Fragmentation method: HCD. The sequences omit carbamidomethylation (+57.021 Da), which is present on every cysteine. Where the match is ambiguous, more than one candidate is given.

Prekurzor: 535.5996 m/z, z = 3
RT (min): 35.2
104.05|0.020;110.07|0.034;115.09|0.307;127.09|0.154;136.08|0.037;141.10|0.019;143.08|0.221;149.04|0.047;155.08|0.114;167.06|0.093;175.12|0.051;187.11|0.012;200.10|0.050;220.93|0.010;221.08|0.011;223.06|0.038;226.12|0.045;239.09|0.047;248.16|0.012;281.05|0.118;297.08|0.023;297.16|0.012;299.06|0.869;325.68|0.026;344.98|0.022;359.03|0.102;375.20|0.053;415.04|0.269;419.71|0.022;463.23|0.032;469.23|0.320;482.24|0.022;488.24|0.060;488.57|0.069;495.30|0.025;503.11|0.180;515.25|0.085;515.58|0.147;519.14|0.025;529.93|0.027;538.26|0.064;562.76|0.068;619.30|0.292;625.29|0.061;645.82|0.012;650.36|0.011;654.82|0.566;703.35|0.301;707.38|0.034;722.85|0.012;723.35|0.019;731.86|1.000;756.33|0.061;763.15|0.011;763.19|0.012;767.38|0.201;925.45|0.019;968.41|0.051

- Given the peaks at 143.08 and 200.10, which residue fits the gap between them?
  The match is glycine (G): gap 57.02, residue mass 57.02.

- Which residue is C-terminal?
  Arginine, symbol R.

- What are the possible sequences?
  1. AAGPALRPDMSYAER (secure)

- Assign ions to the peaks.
  y1 (175.12), y3 (375.20), y4 (538.26), y5 (625.29), y6 (756.33), y8 (968.41), y9^2+ (562.76), y10^2+ (619.30), y11^2+ (654.82), y12^2+ (703.35), y12^3+ (469.23), y13^2+ (731.86), y13^3+ (488.24), y14^2+ (767.38), b2 (143.08), b3 (200.10), b4 (297.16), y11-H2O^2+ (645.82), y13-H2O^2+ (722.85), y13-NH3^2+ (723.35), b10-NH3^2+ (482.24), a2 (115.09), internal-GP-CO (127.09), internal-GP (155.08), internal-AGP (226.12), internal-PALRPD (650.36), immonium M (104.05), immonium Y (136.08), y13^3+ isotope (488.57)